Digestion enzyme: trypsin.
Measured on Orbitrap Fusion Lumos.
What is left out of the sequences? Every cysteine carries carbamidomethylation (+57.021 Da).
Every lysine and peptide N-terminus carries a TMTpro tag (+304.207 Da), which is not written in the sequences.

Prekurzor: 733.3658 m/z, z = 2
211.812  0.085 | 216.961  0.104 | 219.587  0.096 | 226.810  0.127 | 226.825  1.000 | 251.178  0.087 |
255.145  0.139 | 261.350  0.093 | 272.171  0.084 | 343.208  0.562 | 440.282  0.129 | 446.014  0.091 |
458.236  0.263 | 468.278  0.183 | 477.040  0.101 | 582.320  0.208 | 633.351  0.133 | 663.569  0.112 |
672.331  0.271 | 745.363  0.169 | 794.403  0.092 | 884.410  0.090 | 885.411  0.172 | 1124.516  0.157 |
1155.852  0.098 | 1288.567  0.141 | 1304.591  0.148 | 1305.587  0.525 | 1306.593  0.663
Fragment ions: y2 +PR 272.17, y3 +A 343.21, y4 +D 458.24, y6 +VD 672.33, y8 +PD 884.41, b1 +Y 468.28, b2 +N 582.32, b4 +PD 794.40, y2-NH3 255.15, a1 440.28
Assignment: YNPDVDDAPR
Confidence: 99%
Chemical formula: C57[13C]7H97N15[15N]2O22
Theoretical neutral mass: 1464.7170 Da
Matched intensity: 33%
Backbone bonds with an ion: 6 of 9
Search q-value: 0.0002